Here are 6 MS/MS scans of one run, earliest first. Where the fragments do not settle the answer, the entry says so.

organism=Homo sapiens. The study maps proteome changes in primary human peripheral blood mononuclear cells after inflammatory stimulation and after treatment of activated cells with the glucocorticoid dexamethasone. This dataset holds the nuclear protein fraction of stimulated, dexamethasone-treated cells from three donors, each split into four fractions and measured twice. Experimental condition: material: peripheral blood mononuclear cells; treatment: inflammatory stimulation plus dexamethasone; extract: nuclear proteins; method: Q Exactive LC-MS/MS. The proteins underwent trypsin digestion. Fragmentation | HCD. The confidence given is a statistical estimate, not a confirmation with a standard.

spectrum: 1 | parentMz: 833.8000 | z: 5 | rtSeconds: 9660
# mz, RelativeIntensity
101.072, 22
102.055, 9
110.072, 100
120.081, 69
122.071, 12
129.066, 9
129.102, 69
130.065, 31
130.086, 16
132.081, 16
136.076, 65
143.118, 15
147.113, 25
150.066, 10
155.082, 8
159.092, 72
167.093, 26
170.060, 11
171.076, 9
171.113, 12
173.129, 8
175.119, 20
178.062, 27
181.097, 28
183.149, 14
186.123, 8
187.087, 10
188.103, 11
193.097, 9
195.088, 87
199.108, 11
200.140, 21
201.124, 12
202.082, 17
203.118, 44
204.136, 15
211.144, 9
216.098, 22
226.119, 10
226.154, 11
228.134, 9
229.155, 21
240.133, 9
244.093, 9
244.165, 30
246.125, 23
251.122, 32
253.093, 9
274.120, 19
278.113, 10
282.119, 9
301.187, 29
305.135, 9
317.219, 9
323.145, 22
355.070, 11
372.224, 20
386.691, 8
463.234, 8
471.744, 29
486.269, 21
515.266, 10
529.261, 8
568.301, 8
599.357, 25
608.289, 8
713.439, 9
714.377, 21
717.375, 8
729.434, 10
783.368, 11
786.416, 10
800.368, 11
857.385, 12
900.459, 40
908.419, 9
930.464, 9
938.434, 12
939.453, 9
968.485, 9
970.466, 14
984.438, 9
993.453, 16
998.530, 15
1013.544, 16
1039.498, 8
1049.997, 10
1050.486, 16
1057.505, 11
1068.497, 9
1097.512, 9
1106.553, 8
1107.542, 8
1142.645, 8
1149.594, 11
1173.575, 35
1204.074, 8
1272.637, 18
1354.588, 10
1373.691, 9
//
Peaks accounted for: 101.072 Imm-Q; 102.055 Imm-E; 110.072 Imm-H; 129.066 int. AG; 129.102 y1-H2O; 130.086 y1-NH3; 136.076 Imm-Y; 143.118 int. GL-CO; 147.113 y1; 155.082 int. GP; 159.092 Imm-W; 167.093 a2; 171.113 int. GL; 173.129 int. LS-CO; 195.088 b2; 200.140 int. NL-CO; 201.124 int. LS; 202.082 int. NS; 226.119 int. AGP; 226.154 y2-H2O; 228.134 int. NL; 244.165 y2; 246.125 int. SW-CO; 253.093 int. DH; 274.120 int. SW; 278.113 int. GYG; 282.119 int. SGH; 301.187 y3; 305.135 b3-H2O; 323.145 b3; 372.224 y4; 486.269 y5; 529.261 b10²⁺; 599.357 y6; 714.377 y7; 800.368 b7; 857.385 b8; 900.459 y8; 908.419 b17²⁺; 970.466 b9; 984.438 y18-H2O²⁺; 993.453 y18²⁺; 1013.544 y9; 1039.498 b10-H2O; 1049.997 y19²⁺; 1057.505 b10; 1106.553 y20²⁺; 1173.575 y10; 1204.074 b23-NH3²⁺; 1272.637 y11; 1373.691 y12
Proposed peptide: GHQKEGYGLSWNSNLSGHLLSASDDHTVC(cam)LWDINAGPK as its M+1 isotope - 90%
Modified residues: carbamidomethylation on C29
Source protein: Histone-binding protein RBBP7 (RBBP7, Q16576)

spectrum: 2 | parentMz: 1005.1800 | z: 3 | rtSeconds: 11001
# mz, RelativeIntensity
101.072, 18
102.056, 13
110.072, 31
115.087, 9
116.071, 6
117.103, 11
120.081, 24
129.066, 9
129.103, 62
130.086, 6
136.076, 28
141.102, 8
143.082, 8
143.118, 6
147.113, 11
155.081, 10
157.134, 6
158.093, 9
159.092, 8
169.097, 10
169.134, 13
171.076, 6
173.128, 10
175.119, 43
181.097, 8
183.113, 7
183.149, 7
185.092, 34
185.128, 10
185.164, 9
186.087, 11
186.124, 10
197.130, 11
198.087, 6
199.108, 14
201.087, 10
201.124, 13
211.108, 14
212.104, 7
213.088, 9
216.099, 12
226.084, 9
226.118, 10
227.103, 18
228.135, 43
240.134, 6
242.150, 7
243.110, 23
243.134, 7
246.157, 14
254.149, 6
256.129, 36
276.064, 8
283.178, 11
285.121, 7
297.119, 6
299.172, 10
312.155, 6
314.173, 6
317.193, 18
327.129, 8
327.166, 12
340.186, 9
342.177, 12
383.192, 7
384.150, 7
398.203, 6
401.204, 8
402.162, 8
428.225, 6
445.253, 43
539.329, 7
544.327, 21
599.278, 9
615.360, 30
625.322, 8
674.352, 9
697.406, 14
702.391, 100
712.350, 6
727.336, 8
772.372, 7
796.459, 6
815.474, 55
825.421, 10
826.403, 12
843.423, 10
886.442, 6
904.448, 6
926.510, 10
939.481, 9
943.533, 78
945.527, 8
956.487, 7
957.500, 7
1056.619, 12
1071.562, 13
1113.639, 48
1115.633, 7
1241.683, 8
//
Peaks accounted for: 101.072 Imm-Q; 102.056 Imm-E; 115.087 int. AA-CO; 143.082 int. AA; 157.134 int. AI-CO; 158.093 y1-NH3; 173.128 int. SL-CO; 175.119 y1; 183.113 int. SL-H2O; 185.128 int. AI; 186.087 int. QG; 198.087 int. NT-H2O; 201.087 int. EA; 201.124 int. SL; 211.108 b2-NH3; 216.099 int. NT; 228.135 b2; 242.150 int. IQ; 243.110 int. QN; 243.134 int. LE; 246.157 y2; 299.172 int. QGI; 314.173 int. LEA; 317.193 y3; 342.177 b3; 401.204 int. SLEA; 402.162 int. QN(deam)AS; 428.225 y4-NH3; 445.253 y4; 544.327 y5; 615.360 y6; 702.391 y7; 815.474 y8; 825.421 b8-H2O; 826.403 b8-NH3; 843.423 b8; 926.510 y9-NH3; 939.481 b9-NH3; 943.533 y9; 1056.619 y10; 1113.639 y11
Proposed peptide: VQNTSLEAIVQN(deam)ASSDNQGIQLSAVQAAR - 40%; VQNTSLEAIVQ(deam)NASSDNQGIQLSAVQAAR - 20%; VQNTSLEAIVQNASSDN(deam)QGIQLSAVQAAR - 20%; VQNTSLEAIVQNASSDNQGIQLSAVQAAR as its M+1 isotope - 10%
Source protein: Importin subunit alpha-3 (KPNA4, O00629)

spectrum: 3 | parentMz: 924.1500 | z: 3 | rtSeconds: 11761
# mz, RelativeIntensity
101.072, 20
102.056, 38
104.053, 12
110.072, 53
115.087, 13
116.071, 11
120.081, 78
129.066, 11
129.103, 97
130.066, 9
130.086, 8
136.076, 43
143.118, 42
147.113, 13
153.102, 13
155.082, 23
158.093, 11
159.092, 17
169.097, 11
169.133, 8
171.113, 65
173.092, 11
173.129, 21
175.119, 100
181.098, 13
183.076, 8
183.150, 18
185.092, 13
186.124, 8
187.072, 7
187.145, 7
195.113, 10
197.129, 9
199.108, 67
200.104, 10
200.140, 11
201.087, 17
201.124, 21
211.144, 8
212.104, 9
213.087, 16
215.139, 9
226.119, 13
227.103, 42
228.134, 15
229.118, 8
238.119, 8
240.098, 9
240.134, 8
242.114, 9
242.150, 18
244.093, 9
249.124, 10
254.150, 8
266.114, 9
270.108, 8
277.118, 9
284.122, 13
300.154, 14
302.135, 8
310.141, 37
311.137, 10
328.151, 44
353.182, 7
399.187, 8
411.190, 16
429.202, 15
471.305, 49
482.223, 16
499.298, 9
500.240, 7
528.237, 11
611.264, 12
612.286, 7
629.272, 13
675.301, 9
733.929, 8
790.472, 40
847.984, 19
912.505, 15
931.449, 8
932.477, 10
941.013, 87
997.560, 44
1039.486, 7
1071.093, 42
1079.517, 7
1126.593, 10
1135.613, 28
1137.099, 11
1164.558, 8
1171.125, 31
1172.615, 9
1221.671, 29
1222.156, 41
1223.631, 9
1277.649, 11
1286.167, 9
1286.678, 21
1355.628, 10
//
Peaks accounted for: 101.072 Imm-Q; 102.056 Imm-E; 120.081 Imm-F; 155.082 int. TA-H2O; 158.093 y1-NH3; 169.097 int. PA; 171.113 a2; 173.092 int. TA; 175.119 y1; 181.098 b2-H2O; 183.076 int. AE-H2O; 187.072 int. GE; 199.108 b2; 200.140 int. AK; 201.087 int. AE; 201.124 int. DL-CO; 227.103 int. PE; 228.134 int. QV; 229.118 int. DL; 242.150 int. LQ; 249.124 int. EF-CO; 277.118 int. EF; 300.154 a3; 302.135 int. ETA; 310.141 b3-H2O; 328.151 b3; 399.187 int. PETA; 411.190 b4-H2O; 429.202 b4; 471.305 y4; 482.223 b5-H2O; 499.298 y8²⁺; 500.240 b5; 611.264 b6-H2O; 629.272 b6; 675.301 int. PETAEF; 733.929 y12²⁺; 790.472 y13²⁺; 847.984 y14²⁺; 912.505 y15²⁺; 941.013 y16²⁺; 997.560 y17²⁺; 1071.093 y18²⁺; 1126.593 y19-H2O²⁺; 1135.613 y19²⁺; 1171.125 y20²⁺; 1221.671 y21²⁺; 1277.649 y22-NH3²⁺; 1286.167 y22²⁺; 1286.678 y22²⁺+i
Proposed peptide: TPETAEFLGEDLLQVEQRLEPAKR as its M+1 isotope - 90%
Modified residues: none
Source protein: SH3 domain-binding protein 1 (SH3BP1, Q9Y3L3)

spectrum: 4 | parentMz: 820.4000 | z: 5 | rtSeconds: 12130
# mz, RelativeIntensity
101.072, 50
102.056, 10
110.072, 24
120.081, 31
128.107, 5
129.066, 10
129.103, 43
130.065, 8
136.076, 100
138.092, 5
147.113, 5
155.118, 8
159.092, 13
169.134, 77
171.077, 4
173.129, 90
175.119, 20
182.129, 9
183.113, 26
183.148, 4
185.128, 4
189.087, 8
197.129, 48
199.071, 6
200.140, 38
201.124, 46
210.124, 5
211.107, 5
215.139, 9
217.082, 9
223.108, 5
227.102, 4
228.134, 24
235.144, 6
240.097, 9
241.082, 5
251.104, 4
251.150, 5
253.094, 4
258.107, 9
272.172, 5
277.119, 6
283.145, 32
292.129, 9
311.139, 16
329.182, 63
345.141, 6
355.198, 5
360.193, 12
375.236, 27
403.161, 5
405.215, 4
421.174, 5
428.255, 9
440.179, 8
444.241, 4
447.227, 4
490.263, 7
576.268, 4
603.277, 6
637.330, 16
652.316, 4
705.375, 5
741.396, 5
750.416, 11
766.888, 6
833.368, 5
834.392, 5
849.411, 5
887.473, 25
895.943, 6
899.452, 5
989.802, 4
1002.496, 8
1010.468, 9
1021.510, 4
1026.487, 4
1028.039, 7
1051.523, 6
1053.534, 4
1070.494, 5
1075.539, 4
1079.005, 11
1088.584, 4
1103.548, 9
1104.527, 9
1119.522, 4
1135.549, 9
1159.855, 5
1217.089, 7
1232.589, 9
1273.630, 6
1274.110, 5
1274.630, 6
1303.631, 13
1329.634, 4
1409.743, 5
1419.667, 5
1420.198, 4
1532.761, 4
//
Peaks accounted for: 101.072 Imm-Q; 102.056 Imm-E; 110.072 Imm-H; 120.081 Imm-F; 136.076 Imm-Y; 159.092 Imm-W; 169.134 int. VP-CO; 173.129 a2; 175.119 y1; 183.113 b2-H2O; 189.087 int. SE-CO; 197.129 int. VP; 199.071 int. SE-H2O; 200.140 int. KA; 201.124 b2; 217.082 int. SE; 223.108 int. YS-CO; 228.134 int. VQ; 240.097 int. EQ-H2O; 251.104 int. YS; 251.150 int. LH; 253.094 int. HD; 258.107 int. EQ; 292.129 int. YQ; 329.182 b3; 345.141 int. SEQ; 360.193 int. PVY; 375.236 y3; 403.161 int. QEY-H2O; 405.215 int. YQL; 421.174 int. QEY; 428.255 b4; 444.241 y7²⁺; 447.227 int. PVYS; 490.263 y4; 576.268 int. PVYSE; 637.330 y5; 652.316 y11²⁺; 750.416 y6; 766.888 y13²⁺; 849.411 y21³⁺; 887.473 y7; 1002.496 y8; 1010.468 y17²⁺; 1070.494 y18-NH3²⁺; 1079.005 y18²⁺; 1103.548 y9; 1135.549 y19²⁺; 1217.089 y20²⁺; 1232.589 y10; 1273.630 y21²⁺; 1274.110 b21-H2O²⁺; 1303.631 y11; 1532.761 y13
Proposed peptide: TVQVPVYSEQEYQLYLHDDAWTKAETDHLFDLSR as its M+1 isotope - 90%
Modified residues: none
Source protein: DNA methyltransferase 1-associated protein 1 (DMAP1, Q9NPF5)

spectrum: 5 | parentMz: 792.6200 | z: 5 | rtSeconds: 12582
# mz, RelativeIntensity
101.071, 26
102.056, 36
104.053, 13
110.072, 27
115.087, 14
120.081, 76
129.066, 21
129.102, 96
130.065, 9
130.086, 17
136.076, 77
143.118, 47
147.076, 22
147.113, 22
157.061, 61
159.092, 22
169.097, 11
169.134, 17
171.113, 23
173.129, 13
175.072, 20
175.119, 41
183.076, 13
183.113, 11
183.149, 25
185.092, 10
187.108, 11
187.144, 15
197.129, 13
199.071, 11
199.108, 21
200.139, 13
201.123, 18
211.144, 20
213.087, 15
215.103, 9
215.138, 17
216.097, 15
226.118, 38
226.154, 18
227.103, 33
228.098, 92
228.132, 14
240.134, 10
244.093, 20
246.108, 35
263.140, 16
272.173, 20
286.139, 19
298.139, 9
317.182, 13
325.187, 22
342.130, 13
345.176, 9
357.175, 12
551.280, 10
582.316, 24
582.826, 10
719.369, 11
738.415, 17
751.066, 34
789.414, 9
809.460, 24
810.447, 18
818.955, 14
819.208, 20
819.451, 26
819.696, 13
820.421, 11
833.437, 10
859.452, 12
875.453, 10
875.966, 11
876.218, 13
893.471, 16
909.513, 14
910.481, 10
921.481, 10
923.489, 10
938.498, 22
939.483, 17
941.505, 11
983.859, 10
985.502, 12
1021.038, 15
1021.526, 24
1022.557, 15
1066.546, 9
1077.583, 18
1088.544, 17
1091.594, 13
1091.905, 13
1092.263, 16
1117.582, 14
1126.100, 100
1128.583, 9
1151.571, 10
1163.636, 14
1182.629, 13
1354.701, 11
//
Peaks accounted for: 101.071 Imm-Q; 102.056 Imm-E; 120.081 Imm-F; 136.076 Imm-Y; 147.076 a2; 157.061 b2-H2O; 175.072 b2; 175.119 y1; 228.098 b3-H2O; 246.108 b3; 286.139 int. AVD; 317.182 a4; 325.187 int. PQV; 342.130 int. DPE; 345.176 b4; 551.280 int. PEPQV; 582.316 y10²⁺; 738.415 y6; 751.066 y19³⁺; 809.460 y7; 921.481 y8-NH3; 938.498 y8; 985.502 y16²⁺; 1021.038 y17²⁺; 1077.583 y18²⁺; 1091.594 y28³⁺; 1117.582 y19-NH3²⁺; 1126.100 y19²⁺; 1163.636 y10; 1182.629 y20²⁺
Proposed peptide: SSAVDPEPQVKLEDVLPLAFTRLC(cam)EPKEASYSLIR as its M+1 isotope - 90%
Modified residues: carbamidomethylation on C24
Source protein: Heterochromatin protein 1-binding protein 3 (HP1BP3, Q5SSJ5)

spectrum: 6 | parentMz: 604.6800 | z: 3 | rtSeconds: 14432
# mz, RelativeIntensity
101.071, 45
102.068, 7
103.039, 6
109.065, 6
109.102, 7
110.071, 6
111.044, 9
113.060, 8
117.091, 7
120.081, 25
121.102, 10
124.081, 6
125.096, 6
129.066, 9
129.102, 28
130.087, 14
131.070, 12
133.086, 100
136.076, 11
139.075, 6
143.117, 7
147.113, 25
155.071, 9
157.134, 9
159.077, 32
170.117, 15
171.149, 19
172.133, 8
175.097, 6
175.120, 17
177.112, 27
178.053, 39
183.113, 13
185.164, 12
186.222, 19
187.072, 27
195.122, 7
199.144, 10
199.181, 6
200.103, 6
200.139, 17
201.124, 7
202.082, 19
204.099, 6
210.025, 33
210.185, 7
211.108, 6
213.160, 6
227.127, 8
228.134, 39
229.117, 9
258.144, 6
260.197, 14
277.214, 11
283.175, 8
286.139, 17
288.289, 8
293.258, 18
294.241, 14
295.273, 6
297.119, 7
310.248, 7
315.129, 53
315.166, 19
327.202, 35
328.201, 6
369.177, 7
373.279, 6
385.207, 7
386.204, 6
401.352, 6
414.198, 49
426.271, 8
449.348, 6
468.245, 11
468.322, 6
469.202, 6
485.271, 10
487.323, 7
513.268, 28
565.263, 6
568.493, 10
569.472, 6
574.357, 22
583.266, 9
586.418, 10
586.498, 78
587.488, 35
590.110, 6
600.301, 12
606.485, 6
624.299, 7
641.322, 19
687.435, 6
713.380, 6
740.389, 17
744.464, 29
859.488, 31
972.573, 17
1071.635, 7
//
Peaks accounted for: 101.071 Imm-Q; 129.102 y1-H2O; 130.087 y1-NH3; 147.113 y1; 159.077 a2; 187.072 b2; 258.144 int. GLS; 260.197 y2; 286.139 int. LDG; 297.119 b3-H2O; 315.129 b3; 315.166 int. LSN; 327.202 int. QVV; 373.279 y3; 385.207 int. VLDG; 386.204 a4; 414.198 b4; 426.271 int. VVQV; 485.271 a5; 487.323 y4; 513.268 b5; 574.357 y5; 624.299 b6-NH3; 641.322 b6; 687.435 y6; 740.389 b7; 744.464 y7; 859.488 y8; 972.573 y9; 1071.635 y10
Proposed peptide: DAQVVQVVLDGLSNILK as its M+1 isotope - 90%
Modified residues: none
Source protein: Importin subunit alpha-3 (KPNA4, O00629)